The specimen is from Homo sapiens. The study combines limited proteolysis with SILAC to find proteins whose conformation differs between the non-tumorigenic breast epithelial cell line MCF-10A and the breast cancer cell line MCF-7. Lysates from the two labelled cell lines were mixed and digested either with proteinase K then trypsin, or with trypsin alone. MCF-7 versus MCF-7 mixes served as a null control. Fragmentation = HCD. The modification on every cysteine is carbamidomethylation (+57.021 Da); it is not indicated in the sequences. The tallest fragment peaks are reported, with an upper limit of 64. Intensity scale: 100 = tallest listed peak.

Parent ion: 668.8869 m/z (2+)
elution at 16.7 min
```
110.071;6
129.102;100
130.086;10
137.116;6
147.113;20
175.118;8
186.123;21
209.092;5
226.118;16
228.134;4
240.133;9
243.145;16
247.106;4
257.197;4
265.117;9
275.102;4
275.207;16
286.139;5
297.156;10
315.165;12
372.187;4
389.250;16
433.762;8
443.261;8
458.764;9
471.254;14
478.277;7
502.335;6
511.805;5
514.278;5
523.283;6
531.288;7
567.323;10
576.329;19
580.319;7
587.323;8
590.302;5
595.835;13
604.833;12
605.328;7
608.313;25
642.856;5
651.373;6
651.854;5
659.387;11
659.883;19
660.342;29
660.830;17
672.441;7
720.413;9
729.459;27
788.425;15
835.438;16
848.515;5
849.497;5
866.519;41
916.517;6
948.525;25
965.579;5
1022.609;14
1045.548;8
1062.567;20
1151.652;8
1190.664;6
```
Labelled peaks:
m/z 147.11: y1
m/z 275.21: y2
m/z 389.25: y3
m/z 502.34: y4
m/z 672.44: y6
m/z 729.46: y7
m/z 866.52: y8
m/z 433.76: y8(2+)
m/z 965.58: y9
m/z 1022.61: y10
m/z 511.81: y10(2+)
m/z 1151.65: y11
m/z 576.33: y11(2+)
m/z 186.12: b2
m/z 315.17: b3
m/z 372.19: b4
m/z 471.25: b5
m/z 608.31: b6
m/z 835.44: b9
m/z 948.53: b10
m/z 1062.57: b11
m/z 1190.66: b12
m/z 595.84: b12(2+)
m/z 129.10: y1-H2O
m/z 130.09: y1-NH3
m/z 257.20: y2-H2O
m/z 849.50: y8-NH3
m/z 567.32: y11-H2O(2+)
m/z 297.16: b3-H2O
m/z 590.30: b6-H2O
m/z 1045.55: b11-NH3
m/z 587.32: b12-NH3(2+)
m/z 443.26: a5
m/z 580.32: a6
m/z 659.88: parent-H2O(2+)
m/z 228.13: int(IN)
m/z 243.15: int(NK)
m/z 286.14: int(EGV)
m/z 110.07: immonium H
Peptide call: GKEGVHGGLINKK
Probability correct: 0.99
Other contenders: none
Mods: none; Molecular formula: C58H101N19O17; Error: -2.3 ppm; Explained intensity: 72%; Bonds covered: 10 of 12
Looks chimeric with: EYEKEKLNER [z=2] - y1 175.12, y4 531.29, y5 659.39, y6 788.43, y7 916.52